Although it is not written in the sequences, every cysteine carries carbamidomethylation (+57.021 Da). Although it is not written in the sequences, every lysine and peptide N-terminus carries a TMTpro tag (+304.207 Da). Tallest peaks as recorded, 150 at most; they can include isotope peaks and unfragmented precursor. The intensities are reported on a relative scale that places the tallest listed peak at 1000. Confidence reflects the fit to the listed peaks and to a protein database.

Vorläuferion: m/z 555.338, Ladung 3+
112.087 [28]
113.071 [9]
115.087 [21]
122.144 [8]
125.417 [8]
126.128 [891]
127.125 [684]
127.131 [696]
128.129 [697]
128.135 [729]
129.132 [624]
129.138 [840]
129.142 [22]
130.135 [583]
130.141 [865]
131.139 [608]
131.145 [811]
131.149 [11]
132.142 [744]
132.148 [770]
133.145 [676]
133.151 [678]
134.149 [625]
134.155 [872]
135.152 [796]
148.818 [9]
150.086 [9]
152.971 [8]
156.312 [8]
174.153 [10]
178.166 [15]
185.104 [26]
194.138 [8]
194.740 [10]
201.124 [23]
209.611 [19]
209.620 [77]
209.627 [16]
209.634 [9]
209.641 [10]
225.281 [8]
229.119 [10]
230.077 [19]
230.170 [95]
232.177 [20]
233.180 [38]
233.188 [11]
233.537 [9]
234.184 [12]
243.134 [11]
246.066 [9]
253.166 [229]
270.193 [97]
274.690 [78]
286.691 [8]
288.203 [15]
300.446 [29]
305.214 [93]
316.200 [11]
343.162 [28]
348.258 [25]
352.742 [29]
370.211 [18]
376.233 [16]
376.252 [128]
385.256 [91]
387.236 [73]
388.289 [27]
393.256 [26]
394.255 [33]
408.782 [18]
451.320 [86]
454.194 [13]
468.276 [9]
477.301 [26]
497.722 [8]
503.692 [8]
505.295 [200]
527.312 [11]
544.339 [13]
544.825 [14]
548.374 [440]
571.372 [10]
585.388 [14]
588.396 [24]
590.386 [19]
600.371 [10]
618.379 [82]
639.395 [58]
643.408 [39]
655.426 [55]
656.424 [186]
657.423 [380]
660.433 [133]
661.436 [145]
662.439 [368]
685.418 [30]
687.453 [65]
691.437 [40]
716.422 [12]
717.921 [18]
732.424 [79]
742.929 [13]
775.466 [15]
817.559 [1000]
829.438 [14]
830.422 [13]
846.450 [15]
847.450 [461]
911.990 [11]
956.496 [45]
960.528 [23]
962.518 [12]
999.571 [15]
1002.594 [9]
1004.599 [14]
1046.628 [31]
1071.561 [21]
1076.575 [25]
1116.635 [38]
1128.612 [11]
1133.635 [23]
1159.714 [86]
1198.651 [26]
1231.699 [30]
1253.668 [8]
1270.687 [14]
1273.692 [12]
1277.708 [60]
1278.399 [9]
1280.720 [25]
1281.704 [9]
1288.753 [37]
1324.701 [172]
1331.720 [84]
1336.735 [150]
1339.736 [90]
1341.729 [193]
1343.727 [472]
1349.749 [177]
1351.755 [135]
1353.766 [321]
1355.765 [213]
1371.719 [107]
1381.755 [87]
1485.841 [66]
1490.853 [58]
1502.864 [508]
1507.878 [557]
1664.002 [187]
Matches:
  AELNDIRPK (99%)
Mods: only the fixed ones
Elemental formula: C61[13C]14H128N16[15N]4O21
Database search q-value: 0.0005
Source protein: Dystrophin (DMD, P11532)
Identified fragments: 451.32 is y1, 548.37 is y2, 274.69 is y2++, 352.74 is y3++, 817.56 is y4, 1046.63 is y6, 1159.71 is y7, 1288.75 is y8, 376.25 is b1, 505.30 is b2, 618.38 is b3, 732.42 is b4, 847.45 is b5, 960.53 is b6, 1116.64 is b7, 687.45 is y3-NH3, 600.37 is b3-H2O, 829.44 is b5-H2O, 830.42 is b5-NH3, 348.26 is a1, 477.30 is a2, 590.39 is a3, 1664.00 is prec, 343.16 is internal LND, 112.09 is immonium R-NH3, 305.21 is intact tag, 126.13 is tag reporter, 127.13 is tag reporter, 127.13 is tag reporter, 128.13 is tag reporter, 128.14 is tag reporter, 129.13 is tag reporter, 129.14 is tag reporter, 129.14 is tag reporter, 130.14 is tag reporter, 130.14 is tag reporter, 131.14 is tag reporter, 131.15 is tag reporter, 131.15 is tag reporter, 132.14 is tag reporter, 132.15 is tag reporter, 133.15 is tag reporter, 133.15 is tag reporter, 134.15 is tag reporter, 134.16 is tag reporter, 135.15 is tag reporter

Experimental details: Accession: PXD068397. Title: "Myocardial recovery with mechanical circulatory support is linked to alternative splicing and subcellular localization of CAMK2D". The sample was taken from Homo sapiens. The proteins were cleaved with trypsin. Acquisition was done on Q Exactive HF-X. Multiply charged fragments may be listed at their singly charged m/z, since the data were charge-deconvoluted.